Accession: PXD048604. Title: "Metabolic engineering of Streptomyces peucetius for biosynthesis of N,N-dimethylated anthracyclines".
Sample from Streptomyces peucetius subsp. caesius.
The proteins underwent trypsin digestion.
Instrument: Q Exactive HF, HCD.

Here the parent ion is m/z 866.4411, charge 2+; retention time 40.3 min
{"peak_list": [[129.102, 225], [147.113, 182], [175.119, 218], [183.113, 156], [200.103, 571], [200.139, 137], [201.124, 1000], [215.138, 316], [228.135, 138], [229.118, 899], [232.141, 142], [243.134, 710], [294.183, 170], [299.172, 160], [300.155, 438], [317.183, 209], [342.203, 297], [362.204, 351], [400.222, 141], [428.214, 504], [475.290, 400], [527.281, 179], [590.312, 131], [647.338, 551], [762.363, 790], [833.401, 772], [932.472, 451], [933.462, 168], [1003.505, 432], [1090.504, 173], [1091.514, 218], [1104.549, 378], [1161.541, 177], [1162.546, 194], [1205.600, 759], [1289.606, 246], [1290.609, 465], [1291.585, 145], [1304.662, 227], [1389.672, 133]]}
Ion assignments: 147.113 is y1, 362.204 is y3, 475.290 is y4, 590.312 is y5, 647.338 is y6, 762.363 is y7, 833.401 is y8, 932.472 is y9, 1003.505 is y10, 1104.549 is y11, 1205.600 is y12, 1304.662 is y13, 229.118 is b2, 300.155 is b3, 428.214 is b4, 527.281 is b5, 129.102 is y1-H2O, 201.124 is a2, 400.222 is a4, 200.103 is internal AQ, 200.139 is internal QV-CO, 228.135 is internal QV, 299.172 is internal AQV
What it could be: {"DIAQVTTAVAN(+0.98)GDLSQK": "secure"}
PTMs: deamidation on N11 | Elemental formula: C72H122N20O29 | Calculated mass: 1730.8687 Da | Error: -0.6 ppm | Intensity explained: 70% | Bond coverage: 14 of 16 | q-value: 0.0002 | Order not fixed by the main ion series: D1-I2, S15-Q16